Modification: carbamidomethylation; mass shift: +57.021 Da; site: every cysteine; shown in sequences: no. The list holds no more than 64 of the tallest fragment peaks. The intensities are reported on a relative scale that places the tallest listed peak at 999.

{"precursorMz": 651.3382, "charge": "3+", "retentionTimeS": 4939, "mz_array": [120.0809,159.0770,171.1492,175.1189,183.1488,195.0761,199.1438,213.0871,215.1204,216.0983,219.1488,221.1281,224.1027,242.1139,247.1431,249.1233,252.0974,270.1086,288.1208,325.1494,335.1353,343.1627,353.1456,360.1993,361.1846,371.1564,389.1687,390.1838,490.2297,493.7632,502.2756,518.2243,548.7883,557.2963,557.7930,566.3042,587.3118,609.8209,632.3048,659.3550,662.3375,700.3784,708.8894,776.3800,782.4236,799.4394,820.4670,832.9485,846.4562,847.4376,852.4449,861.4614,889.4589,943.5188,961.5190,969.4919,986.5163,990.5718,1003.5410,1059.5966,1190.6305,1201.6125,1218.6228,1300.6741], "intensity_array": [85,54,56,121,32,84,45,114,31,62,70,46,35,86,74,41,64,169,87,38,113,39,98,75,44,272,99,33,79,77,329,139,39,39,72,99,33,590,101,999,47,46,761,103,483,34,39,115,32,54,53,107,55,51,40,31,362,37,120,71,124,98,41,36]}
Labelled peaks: 175.1189 = y1 +R | 360.1993 = y4 +GGA | 1003.5410 = y9 | 502.2756 = y9++ | 566.3042 = y10++ +Q | 609.8209 = y11++ +S | 659.3550 = y12++ +V | 708.8894 = y13++ +V | 782.4236 = y14++ +F | 832.9485 = y15++ +T | 861.4614 = y16++ +G | 288.1208 = b3 +(+42.01)-STG | 389.1687 = b4 +T | 662.3375 = y6-NH3 | 776.3800 = y7-NH3 | 986.5163 = y9-NH3 | 493.7632 = y9-NH3++ | 557.7930 = y10-NH3++ | 1201.6125 = y11-NH3 | 1300.6741 = y12-NH3 | 700.3784 = y13-NH3++ | 852.4449 = y16-H2O++ | 213.0871 = b2-H2O | 270.1086 = b3-H2O | 371.1564 = b4-H2O | 518.2243 = b5-H2O | 159.0770 = internal-TG | 171.1492 = internal-VV-CO | 199.1438 = internal-VV | 216.0983 = internal-SQ | 219.1488 = internal-FV-CO | 221.1281 = internal-TF-CO | 247.1431 = internal-FV | 249.1233 = internal-TF | 120.0809 = imm. F
Peptide: (+42.01)-STGTFVVSQPLNYRGGAR, firm
Modified residues: acetylation on the N-terminus
Chemical formula: C85H134N26O27
Matched intensity: 79%
Organism: Mus musculus
Measured neutral mass: 1950.993 Da

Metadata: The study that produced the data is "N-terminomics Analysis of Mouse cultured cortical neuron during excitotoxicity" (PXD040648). The specimen is from Mus musculus. Conditions of this sample: strain: C57BL/6; material: primary cortical neurons (embryonic, 7 days in vitro); medium: neurobasal medium with B27; extract: N-terminal peptide enrichment (TAILS); fraction: fraction 1. The protease used was trypsin. The measurements used LTQ Orbitrap as the mass spectrometer and HCD for fragmentation.